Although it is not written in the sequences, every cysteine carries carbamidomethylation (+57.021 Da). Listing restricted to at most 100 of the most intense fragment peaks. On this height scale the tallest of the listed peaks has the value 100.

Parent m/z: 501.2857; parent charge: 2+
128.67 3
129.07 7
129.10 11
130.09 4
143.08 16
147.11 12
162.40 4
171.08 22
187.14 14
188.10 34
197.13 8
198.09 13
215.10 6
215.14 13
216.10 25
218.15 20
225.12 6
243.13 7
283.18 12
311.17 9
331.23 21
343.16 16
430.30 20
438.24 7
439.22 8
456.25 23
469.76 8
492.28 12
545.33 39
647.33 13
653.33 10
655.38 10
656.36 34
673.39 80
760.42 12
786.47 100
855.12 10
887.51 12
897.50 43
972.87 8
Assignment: NTLQDVLAK - high
Modified residues: none
Molecular formula: C43H76N12O15
Calculated monoisotopic mass: 1000.5553 Da
Mass error: +1.5 ppm
Share of listed intensity explained: 75%
Backbone bonds with an ion: 8 of 8
Source protein: Large ribosomal subunit protein uL1 (rplA, P66091)
Position in protein: 190-198
Cleavage: one end was not made by the enzyme
Stretches of unproven order: none
Ion assignments:
mz,ion
129.10,y1-H2O
130.09,y1-NH3
147.11,y1
187.14,TL-CO internal
188.10,a2
197.13,TL-H2O internal
198.09,b2-H2O
215.10,DV internal
215.14,TL internal
216.10,b2
218.15,y2
311.17,b3-H2O
331.23,y3
343.16,QDV internal
430.30,y4
456.25,LQDV internal
492.28,parent-H2O(2+)
545.33,y5
653.33,b6-H2O
655.38,y6-H2O
656.36,y6-NH3
673.39,y6
786.47,y7
887.51,y8

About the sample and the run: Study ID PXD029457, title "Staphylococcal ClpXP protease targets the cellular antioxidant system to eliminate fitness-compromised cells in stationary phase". This sample is of Staphylococcus aureus origin. For digestion, trypsin was used. Data acquired on Orbitrap Fusion Lumos.